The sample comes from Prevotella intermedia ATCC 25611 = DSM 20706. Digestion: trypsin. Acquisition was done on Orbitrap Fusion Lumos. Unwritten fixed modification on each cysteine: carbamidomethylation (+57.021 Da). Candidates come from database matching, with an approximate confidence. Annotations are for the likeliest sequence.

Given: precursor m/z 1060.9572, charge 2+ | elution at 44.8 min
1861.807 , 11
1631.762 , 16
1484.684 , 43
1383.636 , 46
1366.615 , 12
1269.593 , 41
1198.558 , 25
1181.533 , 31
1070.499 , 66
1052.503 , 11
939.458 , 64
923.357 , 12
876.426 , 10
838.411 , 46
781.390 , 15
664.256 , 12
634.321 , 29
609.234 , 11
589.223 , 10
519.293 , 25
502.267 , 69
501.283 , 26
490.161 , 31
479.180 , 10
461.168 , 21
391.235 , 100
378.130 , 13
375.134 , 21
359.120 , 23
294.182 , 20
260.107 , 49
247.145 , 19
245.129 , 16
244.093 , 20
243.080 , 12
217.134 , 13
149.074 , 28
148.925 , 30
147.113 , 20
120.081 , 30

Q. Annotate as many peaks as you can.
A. 147.113 y1+; 294.182 y2+; 391.235 y3+; 519.293 y4+; 634.321 y5+; 781.390 y6+; 838.411 y7+; 939.458 y8+; 1070.499 y9+; 1198.558 y10+; 1269.593 y11+; 1383.636 y12+; 1484.684 y13+; 1631.762 y14+; 1861.807 y16+; 260.107 b2+; 375.134 b3+; 490.161 b4+; 923.357 b8+; 501.283 y4-H2O+; 502.267 y4-NH3+; 1181.533 y10-NH3+; 1366.615 y12-NH3+; 243.080 b2-NH3+; 217.134 internal PF-CO; 244.093 internal QD; 245.129 internal PF; 359.120 internal QDD; 378.130 internal DDF; 479.180 internal DDFT; 120.081 imm F

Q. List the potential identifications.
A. MQDDFTNAQMTGFDQPFK
Certainty: near certain, 99%

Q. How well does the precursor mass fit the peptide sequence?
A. Against the calculated m/z of 1060.9562, the error is +0.9 ppm.